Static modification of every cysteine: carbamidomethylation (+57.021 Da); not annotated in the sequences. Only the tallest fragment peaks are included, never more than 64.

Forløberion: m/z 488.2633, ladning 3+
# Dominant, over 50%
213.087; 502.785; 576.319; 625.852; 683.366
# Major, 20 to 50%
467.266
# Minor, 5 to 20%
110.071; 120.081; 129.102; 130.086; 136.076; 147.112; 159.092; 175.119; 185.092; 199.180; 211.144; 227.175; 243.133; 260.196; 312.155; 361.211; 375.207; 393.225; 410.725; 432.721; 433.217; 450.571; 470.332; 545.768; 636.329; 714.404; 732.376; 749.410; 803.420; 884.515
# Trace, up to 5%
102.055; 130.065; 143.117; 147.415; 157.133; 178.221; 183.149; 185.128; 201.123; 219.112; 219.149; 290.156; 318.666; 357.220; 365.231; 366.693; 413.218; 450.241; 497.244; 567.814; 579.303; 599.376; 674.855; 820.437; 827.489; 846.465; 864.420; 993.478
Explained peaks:
175.119 y1 +R
749.410 y6
375.207 y6^2+
820.437 y7 +A
410.725 y7^2+
467.266 y8^2+ +I
502.785 y9^2+ +A
576.319 y10^2+ +F
625.852 y11^2+ +V
683.366 y12^2+ +D
213.087 b2 +PD
312.155 b3 +V
732.376 y6-NH3
366.693 y6-NH3^2+
803.420 y7-NH3
674.855 y12-NH3^2+
636.329 b12-NH3^2+
185.092 a2
157.133 internal AI-CO
185.128 internal AI
219.112 internal FA
120.081 imm F
Rank 1: PDVFAIAPFRSSR
Posterior probability: 99%
Other possibilities: none
Modified residues: none
Chemical formula: C67H103N19O18
Error: -3.3 ppm
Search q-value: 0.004
Precursor neutral mass: 1461.768 Da

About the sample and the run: Sample details: run type: standard; material: synthetic tryptic peptide pool. Note that the data were acquired on Orbitrap Fusion ETD with HCD fragmentation. The peptides are synthetic standards.